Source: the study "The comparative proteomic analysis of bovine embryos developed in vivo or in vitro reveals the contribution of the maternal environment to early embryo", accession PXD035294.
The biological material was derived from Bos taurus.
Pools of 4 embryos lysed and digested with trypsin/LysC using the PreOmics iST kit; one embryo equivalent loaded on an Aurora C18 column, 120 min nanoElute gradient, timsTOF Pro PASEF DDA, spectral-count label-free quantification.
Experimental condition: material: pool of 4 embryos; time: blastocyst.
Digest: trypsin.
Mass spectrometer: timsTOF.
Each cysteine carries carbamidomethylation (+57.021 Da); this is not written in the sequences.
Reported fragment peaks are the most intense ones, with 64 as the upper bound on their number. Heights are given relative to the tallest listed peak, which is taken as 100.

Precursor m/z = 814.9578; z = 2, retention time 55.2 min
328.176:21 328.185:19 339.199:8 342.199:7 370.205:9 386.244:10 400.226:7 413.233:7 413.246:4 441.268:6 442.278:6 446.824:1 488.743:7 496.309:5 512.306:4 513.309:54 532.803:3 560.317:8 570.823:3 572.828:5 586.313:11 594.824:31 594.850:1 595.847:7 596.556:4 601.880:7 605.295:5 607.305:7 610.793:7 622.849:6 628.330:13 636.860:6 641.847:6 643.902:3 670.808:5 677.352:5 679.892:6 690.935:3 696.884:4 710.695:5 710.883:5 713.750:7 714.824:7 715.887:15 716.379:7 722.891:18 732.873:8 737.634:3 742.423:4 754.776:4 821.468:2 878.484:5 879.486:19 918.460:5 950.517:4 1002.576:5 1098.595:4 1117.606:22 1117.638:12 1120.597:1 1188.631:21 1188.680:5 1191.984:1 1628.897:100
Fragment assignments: y4 513.309; y5 +D 628.330; y7 +HL 878.484; y10 +PAA 1117.606; y11 +A 1188.631; y11^2 594.824; y13^2 +EI 715.887; b3 +VVE 328.185; b4 +I 441.268; b5 +A 512.306; y11-NH3^2 586.313; b11-H2O 1098.595; precursor 1628.897; internal PQL 339.199; internal VEI 342.199
Likeliest peptide: VVEIAPAAHLDPQLR, firm, 99%
Modified residues: none | Formula: C73H121N21O21 | Explained intensity: 52% | Protein: Pyruvate carboxylase, mitochondrial (PC, Q29RK2) | Position in protein: 274-288 | Species: Bos taurus | Neutral mass: 1627.901 Da | Stretches of unproven order: P6-A8, H9-L10, P12-R15